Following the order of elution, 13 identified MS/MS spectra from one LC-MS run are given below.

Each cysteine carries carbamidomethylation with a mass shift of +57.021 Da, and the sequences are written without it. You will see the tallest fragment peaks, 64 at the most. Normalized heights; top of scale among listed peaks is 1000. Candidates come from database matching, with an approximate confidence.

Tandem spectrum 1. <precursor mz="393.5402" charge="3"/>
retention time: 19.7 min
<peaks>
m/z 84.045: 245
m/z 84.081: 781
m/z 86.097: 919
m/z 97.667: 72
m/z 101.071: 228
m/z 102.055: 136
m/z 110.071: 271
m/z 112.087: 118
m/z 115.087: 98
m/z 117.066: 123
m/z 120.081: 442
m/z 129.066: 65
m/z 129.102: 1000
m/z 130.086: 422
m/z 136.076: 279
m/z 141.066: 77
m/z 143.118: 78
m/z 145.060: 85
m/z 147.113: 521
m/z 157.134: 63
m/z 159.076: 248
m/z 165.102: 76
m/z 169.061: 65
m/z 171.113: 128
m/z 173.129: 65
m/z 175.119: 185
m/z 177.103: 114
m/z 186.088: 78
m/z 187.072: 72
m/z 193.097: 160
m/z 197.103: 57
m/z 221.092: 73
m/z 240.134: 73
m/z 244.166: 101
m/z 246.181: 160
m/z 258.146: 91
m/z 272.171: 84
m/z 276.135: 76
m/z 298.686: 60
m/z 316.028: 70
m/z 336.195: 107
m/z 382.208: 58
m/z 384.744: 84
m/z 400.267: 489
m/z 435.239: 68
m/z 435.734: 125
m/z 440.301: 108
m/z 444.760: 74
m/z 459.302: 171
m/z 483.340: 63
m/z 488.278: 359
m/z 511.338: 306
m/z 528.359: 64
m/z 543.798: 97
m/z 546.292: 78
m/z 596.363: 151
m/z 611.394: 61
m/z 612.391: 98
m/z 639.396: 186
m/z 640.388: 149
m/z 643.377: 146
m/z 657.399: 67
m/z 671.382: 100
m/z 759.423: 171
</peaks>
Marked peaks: 147.113 y1 | 246.181 y2 | 459.302 y4 | 596.363 y5 | 298.686 y5(2+) | 759.423 y6 | 546.292 y9(2+) | 145.060 b2 | 129.102 y1-H2O | 130.086 y1-NH3 | 435.734 y7-NH3(2+) | 117.066 a2 | 84.045 Q-NH3 immonium | 84.081 K-NH3 immonium | 101.071 Q immonium | 110.071 H immonium | 112.087 R-NH3 immonium | 120.081 F immonium | 136.076 Y immonium
Best hit: SGFQYHGRVK
ID confidence: 99%
Explained intensity: 47%

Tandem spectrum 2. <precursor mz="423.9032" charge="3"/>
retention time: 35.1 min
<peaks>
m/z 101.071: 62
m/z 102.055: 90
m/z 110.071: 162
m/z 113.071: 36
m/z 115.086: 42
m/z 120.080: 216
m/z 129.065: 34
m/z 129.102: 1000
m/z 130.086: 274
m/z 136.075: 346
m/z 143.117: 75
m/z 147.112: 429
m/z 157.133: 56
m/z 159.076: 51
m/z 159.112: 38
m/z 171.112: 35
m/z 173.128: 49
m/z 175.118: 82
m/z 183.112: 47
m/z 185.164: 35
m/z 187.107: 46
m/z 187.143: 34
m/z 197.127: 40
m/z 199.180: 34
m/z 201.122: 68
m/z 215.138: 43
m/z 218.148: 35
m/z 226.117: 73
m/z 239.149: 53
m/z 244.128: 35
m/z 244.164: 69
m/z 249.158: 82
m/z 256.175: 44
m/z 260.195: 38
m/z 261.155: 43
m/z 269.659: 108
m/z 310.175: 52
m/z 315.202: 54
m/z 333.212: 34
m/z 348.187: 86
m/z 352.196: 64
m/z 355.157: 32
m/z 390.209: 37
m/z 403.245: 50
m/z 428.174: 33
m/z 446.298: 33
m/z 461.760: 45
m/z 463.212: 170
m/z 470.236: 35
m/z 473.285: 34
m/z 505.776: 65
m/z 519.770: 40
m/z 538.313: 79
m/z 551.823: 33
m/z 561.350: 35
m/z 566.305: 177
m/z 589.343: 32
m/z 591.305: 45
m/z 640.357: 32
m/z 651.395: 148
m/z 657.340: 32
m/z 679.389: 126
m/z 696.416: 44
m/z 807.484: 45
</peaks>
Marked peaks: 147.112 y1 | 261.155 y2 | 348.187 y3 | 463.212 y4 | 591.305 y5 | 256.175 b2 | 403.245 b3 | 566.305 b4 | 679.389 b5 | 807.484 b6 | 461.760 b7(2+) | 129.102 y1-H2O | 130.086 y1-NH3 | 244.128 y2-NH3 | 239.149 b2-NH3 | 120.080 b2-NH3(2+) | 538.313 a4 | 651.395 a5 | 136.075 Y immonium
Best hit: VRFYLKDSNK
ID confidence: 99%
Explained intensity: 60%

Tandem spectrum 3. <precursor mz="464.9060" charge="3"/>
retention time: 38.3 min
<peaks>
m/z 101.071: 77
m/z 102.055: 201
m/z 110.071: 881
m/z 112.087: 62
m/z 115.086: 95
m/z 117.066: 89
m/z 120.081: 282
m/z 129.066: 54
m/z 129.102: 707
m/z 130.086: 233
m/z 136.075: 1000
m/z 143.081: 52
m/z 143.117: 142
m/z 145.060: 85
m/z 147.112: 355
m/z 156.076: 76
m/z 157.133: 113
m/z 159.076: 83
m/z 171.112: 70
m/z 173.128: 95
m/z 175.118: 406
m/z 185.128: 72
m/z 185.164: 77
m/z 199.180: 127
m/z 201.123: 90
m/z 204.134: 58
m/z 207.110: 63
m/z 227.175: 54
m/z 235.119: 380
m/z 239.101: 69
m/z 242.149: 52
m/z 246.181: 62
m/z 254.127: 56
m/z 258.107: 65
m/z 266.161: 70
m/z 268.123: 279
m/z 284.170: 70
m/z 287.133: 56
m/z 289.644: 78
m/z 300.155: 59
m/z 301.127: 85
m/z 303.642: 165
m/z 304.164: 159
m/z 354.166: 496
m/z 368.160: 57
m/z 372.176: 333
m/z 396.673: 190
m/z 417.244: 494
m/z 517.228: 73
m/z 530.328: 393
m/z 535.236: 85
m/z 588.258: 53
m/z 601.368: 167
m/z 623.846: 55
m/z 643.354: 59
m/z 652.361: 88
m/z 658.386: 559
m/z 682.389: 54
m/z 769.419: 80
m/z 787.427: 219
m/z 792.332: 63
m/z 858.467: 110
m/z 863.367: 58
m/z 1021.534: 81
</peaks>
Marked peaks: 175.118 y1 | 304.164 y2 | 417.244 y3 | 530.328 y4 | 601.368 y5 | 658.386 y6 | 787.427 y7 | 858.467 y8 | 1021.534 y9 | 235.119 b2 | 372.176 b3 | 535.236 b4 | 268.123 b4(2+) | 303.642 b5(2+) | 368.160 b6(2+) | 792.332 b7 | 396.673 b7(2+) | 863.367 b8 | 287.133 y2-NH3 | 769.419 y7-H2O | 354.166 b3-H2O | 517.228 b4-H2O | 588.258 b5-H2O | 101.071 internal GA-CO | 129.066 internal GA | 157.133 internal AL-CO | 185.128 internal AL | 199.180 internal LL-CO | 227.175 internal LL | 242.149 internal GAL | 258.107 internal AEG | 301.127 internal HY | 102.055 E immonium | 110.071 H immonium | 112.087 R-NH3 immonium | 136.075 Y immonium
Best hit: HPHYAEGALLER
ID confidence: 99%
Explained intensity: 70%

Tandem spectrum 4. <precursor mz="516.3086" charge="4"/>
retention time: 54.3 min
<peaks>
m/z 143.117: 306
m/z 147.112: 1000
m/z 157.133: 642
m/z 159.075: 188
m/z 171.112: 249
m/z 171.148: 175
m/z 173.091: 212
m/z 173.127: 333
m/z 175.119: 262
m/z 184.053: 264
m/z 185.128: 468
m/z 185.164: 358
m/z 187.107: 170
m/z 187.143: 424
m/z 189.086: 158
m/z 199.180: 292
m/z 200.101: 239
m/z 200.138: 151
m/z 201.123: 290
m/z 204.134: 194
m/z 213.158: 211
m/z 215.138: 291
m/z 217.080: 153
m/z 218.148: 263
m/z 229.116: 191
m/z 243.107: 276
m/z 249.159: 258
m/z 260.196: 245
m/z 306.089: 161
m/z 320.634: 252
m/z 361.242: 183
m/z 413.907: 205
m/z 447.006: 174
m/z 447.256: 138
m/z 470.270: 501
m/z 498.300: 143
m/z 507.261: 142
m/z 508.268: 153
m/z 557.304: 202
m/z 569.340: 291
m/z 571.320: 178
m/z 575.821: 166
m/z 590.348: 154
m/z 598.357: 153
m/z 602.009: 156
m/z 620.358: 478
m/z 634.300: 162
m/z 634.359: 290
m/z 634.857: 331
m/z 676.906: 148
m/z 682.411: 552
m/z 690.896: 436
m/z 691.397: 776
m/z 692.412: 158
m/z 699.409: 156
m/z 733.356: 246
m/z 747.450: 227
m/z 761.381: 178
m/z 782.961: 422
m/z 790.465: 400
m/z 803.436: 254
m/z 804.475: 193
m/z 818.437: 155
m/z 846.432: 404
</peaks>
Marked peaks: 147.112 y1 | 260.196 y2 | 361.242 y3 | 498.300 y4 | 569.340 y5 | 682.411 y6 | 470.270 b4 | 571.320 b5 | 699.409 b6 | 634.359 b11(2+) | 690.896 b12(2+) | 747.450 b13(2+) | 782.961 b14(2+) | 575.821 b10-H2O(2+) | 634.857 b11(2+) iso1
Best hit: RALETKDRPTVILAHTIK
ID confidence: 99%
Explained intensity: 29%

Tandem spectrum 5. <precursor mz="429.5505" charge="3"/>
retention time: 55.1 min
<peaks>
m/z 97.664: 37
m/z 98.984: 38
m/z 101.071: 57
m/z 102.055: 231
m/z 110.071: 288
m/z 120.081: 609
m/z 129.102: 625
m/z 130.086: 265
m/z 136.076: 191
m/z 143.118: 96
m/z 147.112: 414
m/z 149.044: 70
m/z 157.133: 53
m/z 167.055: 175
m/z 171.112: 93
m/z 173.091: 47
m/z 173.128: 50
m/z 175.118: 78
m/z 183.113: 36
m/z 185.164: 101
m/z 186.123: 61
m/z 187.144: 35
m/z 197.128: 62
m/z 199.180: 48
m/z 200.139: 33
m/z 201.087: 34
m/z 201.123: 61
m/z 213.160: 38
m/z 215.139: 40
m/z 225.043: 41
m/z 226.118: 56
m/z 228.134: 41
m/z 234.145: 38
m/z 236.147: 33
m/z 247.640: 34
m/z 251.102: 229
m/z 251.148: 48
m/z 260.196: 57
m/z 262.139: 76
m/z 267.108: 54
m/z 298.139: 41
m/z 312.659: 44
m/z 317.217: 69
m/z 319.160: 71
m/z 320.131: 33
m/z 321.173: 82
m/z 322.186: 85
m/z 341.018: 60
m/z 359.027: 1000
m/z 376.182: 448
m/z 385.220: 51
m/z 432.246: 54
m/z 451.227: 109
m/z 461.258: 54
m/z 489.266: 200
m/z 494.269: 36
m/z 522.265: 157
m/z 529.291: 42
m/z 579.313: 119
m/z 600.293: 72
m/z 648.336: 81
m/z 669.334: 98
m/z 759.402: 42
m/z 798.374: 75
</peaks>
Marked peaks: 147.112 y1 | 262.139 y2 | 319.160 y3 | 376.182 y4 | 489.266 y5 | 322.186 b3 | 451.227 b4 | 226.118 b4(2+) | 522.265 b5 | 669.334 b6 | 798.374 b7 | 129.102 y1-H2O | 130.086 y1-NH3 | 600.293 y6-H2O | 157.133 a2 | 494.269 a5 | 228.134 internal LGG | 102.055 E immonium | 110.071 H immonium | 120.081 F immonium
Best hit: ALHEAFELGGDK
ID confidence: 99%
Explained intensity: 51%

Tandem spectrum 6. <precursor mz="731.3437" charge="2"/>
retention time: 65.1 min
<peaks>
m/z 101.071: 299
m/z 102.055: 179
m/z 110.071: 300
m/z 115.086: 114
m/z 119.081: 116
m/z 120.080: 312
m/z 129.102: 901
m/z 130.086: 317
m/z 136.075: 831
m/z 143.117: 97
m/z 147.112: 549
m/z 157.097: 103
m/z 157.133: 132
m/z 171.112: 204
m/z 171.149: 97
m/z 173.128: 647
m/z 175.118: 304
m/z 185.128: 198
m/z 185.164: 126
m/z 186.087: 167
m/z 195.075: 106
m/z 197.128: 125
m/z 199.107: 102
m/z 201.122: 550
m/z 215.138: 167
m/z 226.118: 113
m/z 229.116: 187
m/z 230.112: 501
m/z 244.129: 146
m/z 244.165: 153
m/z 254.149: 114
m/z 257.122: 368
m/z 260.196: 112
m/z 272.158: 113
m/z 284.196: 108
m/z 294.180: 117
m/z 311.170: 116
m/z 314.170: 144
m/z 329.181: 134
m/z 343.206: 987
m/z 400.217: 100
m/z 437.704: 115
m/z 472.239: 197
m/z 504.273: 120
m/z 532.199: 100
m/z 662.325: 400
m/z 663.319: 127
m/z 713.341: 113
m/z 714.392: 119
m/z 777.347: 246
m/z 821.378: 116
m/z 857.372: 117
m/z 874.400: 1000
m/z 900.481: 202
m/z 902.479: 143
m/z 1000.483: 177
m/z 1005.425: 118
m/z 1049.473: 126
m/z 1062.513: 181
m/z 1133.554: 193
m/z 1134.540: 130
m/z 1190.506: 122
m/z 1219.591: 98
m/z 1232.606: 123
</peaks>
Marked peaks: 175.118 y1 | 343.206 y3 | 662.325 y6 | 777.347 y7 | 874.400 y8 | 437.704 y8(2+) | 201.122 b2 | 272.158 b3 | 329.181 b4 | 857.372 b9 | 254.149 b3-H2O | 311.170 b4-H2O | 173.128 a2 | 244.165 a3 | 257.122 internal AGQ | 532.199 internal PDGFD | 101.071 Q immonium | 120.080 F immonium
Best hit: TVAGQMPDGFDPAR
ID confidence: 99%
Explained intensity: 41%

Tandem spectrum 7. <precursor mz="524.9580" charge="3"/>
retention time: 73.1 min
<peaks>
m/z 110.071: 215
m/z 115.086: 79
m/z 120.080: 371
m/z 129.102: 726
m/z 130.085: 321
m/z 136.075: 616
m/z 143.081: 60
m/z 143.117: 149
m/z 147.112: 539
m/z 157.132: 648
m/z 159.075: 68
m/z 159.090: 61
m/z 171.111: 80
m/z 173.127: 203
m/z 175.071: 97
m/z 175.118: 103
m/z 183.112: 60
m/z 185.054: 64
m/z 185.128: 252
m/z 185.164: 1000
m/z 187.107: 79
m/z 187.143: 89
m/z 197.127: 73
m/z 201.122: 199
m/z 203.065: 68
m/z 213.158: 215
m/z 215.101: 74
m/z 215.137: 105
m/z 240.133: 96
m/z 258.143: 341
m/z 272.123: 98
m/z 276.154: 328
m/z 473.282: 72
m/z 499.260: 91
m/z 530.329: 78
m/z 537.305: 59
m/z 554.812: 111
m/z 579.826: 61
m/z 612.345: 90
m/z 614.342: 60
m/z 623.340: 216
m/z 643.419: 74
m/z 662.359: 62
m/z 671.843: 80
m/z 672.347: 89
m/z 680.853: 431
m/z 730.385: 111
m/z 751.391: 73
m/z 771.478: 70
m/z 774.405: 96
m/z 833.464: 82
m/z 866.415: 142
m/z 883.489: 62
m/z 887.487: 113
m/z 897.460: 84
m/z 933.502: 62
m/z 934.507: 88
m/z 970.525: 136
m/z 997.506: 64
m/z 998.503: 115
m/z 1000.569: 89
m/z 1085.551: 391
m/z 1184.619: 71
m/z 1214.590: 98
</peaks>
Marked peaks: 147.112 y1 | 276.154 y2 | 774.405 y6 | 887.487 y7 | 1000.569 y8 | 579.826 y10(2+) | 623.340 y11(2+) | 680.853 y12(2+) | 730.385 y13(2+) | 213.158 b2 | 129.102 y1-H2O | 130.085 y1-NH3 | 258.143 y2-H2O | 671.843 y12-H2O(2+) | 185.164 a2 | 499.260 internal RLND | 672.347 y12-H2O(2+) iso1
Best hit: LVDSGTLIRLNDEK
ID confidence: 99%
Explained intensity: 44%

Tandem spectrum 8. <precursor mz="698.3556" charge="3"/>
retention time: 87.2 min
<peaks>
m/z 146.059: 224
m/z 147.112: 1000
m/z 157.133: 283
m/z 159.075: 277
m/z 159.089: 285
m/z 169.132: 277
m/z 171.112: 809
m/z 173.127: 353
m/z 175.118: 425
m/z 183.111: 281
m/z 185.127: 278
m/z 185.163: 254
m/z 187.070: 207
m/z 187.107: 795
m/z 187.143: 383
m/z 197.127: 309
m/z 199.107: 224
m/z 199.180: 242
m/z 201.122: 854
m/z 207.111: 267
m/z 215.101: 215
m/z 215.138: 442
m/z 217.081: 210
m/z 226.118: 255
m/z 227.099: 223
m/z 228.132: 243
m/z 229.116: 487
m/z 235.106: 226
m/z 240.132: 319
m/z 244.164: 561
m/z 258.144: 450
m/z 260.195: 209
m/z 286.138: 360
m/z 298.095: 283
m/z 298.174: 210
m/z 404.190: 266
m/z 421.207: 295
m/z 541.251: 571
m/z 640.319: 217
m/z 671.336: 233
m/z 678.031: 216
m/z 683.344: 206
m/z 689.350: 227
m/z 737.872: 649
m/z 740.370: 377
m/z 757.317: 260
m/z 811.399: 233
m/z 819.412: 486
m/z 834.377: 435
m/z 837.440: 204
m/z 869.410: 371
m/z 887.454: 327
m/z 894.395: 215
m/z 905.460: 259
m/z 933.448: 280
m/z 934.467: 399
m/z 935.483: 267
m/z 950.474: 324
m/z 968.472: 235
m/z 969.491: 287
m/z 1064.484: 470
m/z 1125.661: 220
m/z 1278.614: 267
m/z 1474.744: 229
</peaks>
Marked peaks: 147.112 y1 | 244.164 y2 | 404.190 y3 | 541.251 y4 | 757.317 y6 | 894.395 y7 | 1064.484 y9 | 1278.614 y11 | 689.350 y12(2+) | 1474.744 y13 | 737.872 y13(2+) | 819.412 y14(2+) | 933.448 y16(2+) | 171.112 b2 | 228.132 b3 | 286.138 internal GDL | 298.174 internal PVT
Best hit: AVGDLYPVTIGLHTDHCPK
ID confidence: 99%
Explained intensity: 33%

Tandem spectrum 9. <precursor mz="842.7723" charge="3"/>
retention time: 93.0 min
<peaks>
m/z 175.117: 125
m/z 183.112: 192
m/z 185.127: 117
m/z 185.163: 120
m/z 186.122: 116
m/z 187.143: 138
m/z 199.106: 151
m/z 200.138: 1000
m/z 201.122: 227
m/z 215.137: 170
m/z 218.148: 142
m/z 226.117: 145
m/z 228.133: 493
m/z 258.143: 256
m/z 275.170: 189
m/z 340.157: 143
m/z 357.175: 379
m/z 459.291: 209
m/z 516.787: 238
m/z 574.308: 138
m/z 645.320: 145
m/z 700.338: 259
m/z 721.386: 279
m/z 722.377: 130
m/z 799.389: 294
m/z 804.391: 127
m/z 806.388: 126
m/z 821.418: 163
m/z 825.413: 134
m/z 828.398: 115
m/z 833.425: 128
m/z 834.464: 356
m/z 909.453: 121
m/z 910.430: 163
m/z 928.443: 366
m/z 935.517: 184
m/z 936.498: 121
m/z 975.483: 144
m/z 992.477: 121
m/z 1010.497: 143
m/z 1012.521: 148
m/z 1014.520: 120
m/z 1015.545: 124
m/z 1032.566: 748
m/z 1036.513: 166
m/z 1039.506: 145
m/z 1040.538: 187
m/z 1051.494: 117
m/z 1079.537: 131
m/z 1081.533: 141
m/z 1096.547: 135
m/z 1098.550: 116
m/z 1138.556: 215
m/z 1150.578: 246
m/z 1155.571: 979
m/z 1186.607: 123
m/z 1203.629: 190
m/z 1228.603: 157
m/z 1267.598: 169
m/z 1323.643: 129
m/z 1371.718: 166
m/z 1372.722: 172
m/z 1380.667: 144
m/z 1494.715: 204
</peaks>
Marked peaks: 275.170 y2 | 459.291 y4 | 574.308 y5 | 721.386 y6 | 834.464 y7 | 935.517 y8 | 1032.566 y9 | 516.787 y9(2+) | 1203.629 y11 | 1371.718 y13 | 228.133 b2 | 357.175 b3 | 1040.538 b11 | 1155.571 b12 | 1323.643 b14 | 1380.667 b15 | 1494.715 b16 | 258.143 y2-NH3 | 1015.545 y9-NH3 | 1186.607 y11-NH3 | 799.389 y16-NH3(2+) | 1138.556 b12-NH3 | 200.138 a2 | 185.127 internal AI | 187.143 internal TL-CO | 199.106 internal PT | 215.137 internal TL | 226.117 internal PAG | 340.157 internal PAGN | 645.320 internal PTLFDA | 1372.722 y13 iso1
Best hit: NIEVAARTGGADPAGNPTLFDAIQK
ID confidence: 99%
Explained intensity: 62%

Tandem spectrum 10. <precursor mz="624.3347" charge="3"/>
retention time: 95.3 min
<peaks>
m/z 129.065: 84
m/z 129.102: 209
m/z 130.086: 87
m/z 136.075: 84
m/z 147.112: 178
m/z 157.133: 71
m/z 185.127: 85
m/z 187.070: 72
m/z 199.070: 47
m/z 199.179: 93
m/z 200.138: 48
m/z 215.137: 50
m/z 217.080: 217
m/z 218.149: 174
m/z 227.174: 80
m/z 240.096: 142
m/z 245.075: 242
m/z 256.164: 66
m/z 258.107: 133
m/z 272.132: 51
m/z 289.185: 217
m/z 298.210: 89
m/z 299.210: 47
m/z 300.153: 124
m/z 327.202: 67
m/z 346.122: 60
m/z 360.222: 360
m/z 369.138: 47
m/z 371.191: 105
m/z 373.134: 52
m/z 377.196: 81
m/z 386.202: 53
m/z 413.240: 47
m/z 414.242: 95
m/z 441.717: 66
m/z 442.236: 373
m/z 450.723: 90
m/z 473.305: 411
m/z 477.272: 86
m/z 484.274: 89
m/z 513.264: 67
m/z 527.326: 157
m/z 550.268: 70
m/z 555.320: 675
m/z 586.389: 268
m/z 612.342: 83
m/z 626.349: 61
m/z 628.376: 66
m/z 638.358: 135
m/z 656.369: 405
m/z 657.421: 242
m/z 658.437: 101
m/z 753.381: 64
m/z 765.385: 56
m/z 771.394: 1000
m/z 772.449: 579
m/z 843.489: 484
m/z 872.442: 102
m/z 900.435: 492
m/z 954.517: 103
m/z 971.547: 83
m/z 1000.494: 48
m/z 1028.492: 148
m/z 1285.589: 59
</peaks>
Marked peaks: 147.112 y1 | 218.149 y2 | 289.185 y3 | 360.222 y4 | 473.305 y5 | 586.389 y6 | 657.421 y7 | 772.449 y8 | 843.489 y9 | 971.547 y10 | 272.132 b2 | 442.236 b4 | 555.320 b5 | 656.369 b6 | 771.394 b7 | 386.202 b7(2+) | 900.435 b8 | 450.723 b8(2+) | 1028.492 b9 | 550.268 b10(2+) | 1285.589 b12 | 129.102 y1-H2O | 130.086 y1-NH3 | 200.138 y2-H2O | 413.240 y9-H2O(2+) | 954.517 y10-NH3 | 477.272 y10-H2O(2+) | 638.358 b6-H2O | 753.381 b7-H2O | 377.196 b7-H2O(2+) | 441.717 b8-H2O(2+) | 414.242 a4 | 527.326 a5 | 628.376 a6 | 872.442 a8 | 1000.494 a9 | 157.133 internal AI-CO | 185.127 internal AI | 187.070 internal AD | 199.070 internal TD-H2O | 199.179 internal LL-CO | 215.137 internal LT | 217.080 internal TD | 227.174 internal LL | 240.096 internal EQ-H2O | 245.075 internal DE | 256.164 internal IAA | 258.107 internal EQ | 298.210 internal AII | 300.153 internal DAI | 327.202 internal IAAA | 346.122 internal TDE | 371.191 internal ADAI | 373.134 internal DEQ
Best hit: DRGLLTDEQADAIIAAAK
ID confidence: 99%
Explained intensity: 93%

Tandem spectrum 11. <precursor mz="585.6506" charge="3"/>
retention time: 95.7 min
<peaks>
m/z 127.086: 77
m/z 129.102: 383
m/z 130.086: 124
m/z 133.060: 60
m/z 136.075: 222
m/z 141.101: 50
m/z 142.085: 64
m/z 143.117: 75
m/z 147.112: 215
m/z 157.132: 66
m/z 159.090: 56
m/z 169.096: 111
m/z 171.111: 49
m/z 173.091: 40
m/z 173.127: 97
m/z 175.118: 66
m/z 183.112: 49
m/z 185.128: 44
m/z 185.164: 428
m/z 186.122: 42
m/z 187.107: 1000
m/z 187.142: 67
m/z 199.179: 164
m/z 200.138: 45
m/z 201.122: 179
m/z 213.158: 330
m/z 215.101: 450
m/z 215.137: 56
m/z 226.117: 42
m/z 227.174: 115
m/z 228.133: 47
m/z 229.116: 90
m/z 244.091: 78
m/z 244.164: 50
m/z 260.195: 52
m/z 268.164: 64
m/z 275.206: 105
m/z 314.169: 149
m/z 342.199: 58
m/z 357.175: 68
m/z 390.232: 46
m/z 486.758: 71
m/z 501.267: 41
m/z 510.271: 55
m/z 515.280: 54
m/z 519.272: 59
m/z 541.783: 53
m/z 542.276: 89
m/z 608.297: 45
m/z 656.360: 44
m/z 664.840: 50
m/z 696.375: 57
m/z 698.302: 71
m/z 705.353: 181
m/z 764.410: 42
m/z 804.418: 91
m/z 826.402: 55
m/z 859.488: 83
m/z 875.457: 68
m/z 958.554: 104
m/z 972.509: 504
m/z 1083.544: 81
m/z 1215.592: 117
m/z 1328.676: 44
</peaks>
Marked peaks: 147.112 y1 | 275.206 y2 | 390.232 y3 | 519.272 y4 | 705.353 y5 | 804.418 y6 | 875.457 y7 | 972.509 y8 | 486.758 y8(2+) | 1215.592 y10 | 608.297 y10(2+) | 1328.676 y11 | 664.840 y11(2+) | 215.101 b2 | 314.169 b3 | 129.102 y1-H2O | 130.086 y1-NH3 | 501.267 y4-H2O | 1083.544 y9-NH3 | 541.783 y9-H2O(2+) | 542.276 y9-NH3(2+) | 187.107 a2 | 141.101 internal PA-CO | 143.117 internal AV-CO | 169.096 internal PA | 171.111 internal AV | 185.164 internal VL-CO | 199.179 internal LL-CO | 201.122 internal LD-CO | 213.158 internal VL | 226.117 internal QP | 227.174 internal LL | 229.116 internal LD | 244.091 internal DQ | 268.164 internal PAV | 342.199 internal LLD | 357.175 internal LDQ | 159.090 W immonium
Best hit: DVVLLDQPAVWEDKK
ID confidence: 99%
Explained intensity: 78%

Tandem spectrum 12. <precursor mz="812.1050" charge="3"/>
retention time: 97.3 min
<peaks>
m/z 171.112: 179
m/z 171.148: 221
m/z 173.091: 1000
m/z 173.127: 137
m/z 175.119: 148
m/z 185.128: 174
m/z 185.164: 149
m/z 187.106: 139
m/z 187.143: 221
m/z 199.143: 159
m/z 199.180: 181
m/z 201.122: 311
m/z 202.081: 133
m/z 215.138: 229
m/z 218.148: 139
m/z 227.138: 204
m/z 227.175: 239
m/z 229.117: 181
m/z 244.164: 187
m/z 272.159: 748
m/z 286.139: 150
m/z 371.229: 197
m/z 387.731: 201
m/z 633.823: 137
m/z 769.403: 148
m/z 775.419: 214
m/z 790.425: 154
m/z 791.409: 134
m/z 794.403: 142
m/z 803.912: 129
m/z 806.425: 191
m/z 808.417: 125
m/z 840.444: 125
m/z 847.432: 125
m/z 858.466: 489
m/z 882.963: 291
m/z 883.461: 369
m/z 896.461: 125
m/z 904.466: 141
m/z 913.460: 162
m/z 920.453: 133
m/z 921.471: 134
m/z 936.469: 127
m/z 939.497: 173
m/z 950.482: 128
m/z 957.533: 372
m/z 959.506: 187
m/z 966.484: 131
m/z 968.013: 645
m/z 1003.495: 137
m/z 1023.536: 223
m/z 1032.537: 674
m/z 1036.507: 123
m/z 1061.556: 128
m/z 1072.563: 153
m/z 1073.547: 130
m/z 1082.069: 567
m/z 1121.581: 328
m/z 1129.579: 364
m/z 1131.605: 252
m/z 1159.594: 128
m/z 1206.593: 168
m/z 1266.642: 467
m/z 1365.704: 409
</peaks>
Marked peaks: 858.466 y7 | 957.533 y8 | 1072.563 y9 | 1129.579 y10 | 1266.642 y11 | 633.823 y11(2+) | 1365.704 y12 | 775.419 y14(2+) | 882.963 y16(2+) | 939.497 y17(2+) | 968.013 y18(2+) | 1032.537 y19(2+) | 1082.069 y20(2+) | 1131.605 y21(2+) | 173.091 b2 | 272.159 b3 | 371.229 b4 | 959.506 y18-NH3(2+) | 1023.536 y19-H2O(2+) | 1073.547 y20-NH3(2+) | 244.164 a3 | 806.425 precursor-NH3(3+) | 171.112 internal AV | 171.148 internal VV-CO | 173.127 internal LS-CO | 185.128 internal AI | 187.143 internal TL-CO | 199.143 internal VV | 201.122 internal LS | 215.138 internal TL | 229.117 internal VE | 286.139 internal VEG | 883.461 y16(2+) iso1
Best hit: TAVVEGLSQAIVHGDVPETLRDK
ID confidence: 99%
Explained intensity: 69%

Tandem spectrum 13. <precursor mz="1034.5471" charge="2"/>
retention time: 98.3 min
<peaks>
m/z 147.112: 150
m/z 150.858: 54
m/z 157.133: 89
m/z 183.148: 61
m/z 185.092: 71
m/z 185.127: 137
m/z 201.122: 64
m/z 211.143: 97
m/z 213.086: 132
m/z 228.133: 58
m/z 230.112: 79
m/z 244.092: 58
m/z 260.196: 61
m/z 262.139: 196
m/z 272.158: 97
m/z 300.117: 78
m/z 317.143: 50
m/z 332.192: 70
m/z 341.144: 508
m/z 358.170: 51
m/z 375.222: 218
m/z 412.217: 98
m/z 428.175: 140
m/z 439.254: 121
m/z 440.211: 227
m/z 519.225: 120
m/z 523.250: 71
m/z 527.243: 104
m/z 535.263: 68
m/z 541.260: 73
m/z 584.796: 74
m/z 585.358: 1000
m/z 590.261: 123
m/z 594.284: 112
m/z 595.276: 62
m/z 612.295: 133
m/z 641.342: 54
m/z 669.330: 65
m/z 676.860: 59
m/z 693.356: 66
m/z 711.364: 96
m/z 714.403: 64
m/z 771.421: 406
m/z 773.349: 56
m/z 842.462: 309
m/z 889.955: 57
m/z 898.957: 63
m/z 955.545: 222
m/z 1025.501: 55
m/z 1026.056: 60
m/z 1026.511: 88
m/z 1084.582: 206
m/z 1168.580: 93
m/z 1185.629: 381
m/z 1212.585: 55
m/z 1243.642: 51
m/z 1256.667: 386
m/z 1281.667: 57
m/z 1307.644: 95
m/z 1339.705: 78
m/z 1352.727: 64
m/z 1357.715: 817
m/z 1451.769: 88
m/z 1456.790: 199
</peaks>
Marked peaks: 147.112 y1 | 262.139 y2 | 375.222 y3 | 585.358 y5 | 714.403 y6 | 771.421 y7 | 842.462 y8 | 955.545 y9 | 1084.582 y10 | 1185.629 y11 | 1256.667 y12 | 1357.715 y13 | 1456.790 y14 | 898.957 y17(2+) | 185.127 b2 | 272.158 b3 | 612.295 b6 | 711.364 b7 | 1339.705 y13-H2O | 889.955 y17-H2O(2+) | 594.284 b6-H2O | 693.356 b7-H2O | 157.133 a2 | 183.148 internal PI-CO | 185.092 internal SP | 201.122 internal LS | 211.143 internal PI | 213.086 internal PD | 228.133 internal QV | 244.092 internal DQ | 300.117 internal SPD | 341.144 internal PDQ | 428.175 internal SPDQ | 439.254 internal PIID | 440.211 internal PDQV | 541.260 internal PDQVT
Best hit: ALSPDQVTATELAGEPIIDK
ID confidence: 99%
Explained intensity: 78%

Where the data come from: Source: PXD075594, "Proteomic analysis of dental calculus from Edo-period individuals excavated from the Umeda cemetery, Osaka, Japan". Experimental condition: organism: Homo sapiens; material: dental calculus (archaeological). Digestion protease: trypsin. Instrument and fragmentation method: Q Exactive Plus, HCD.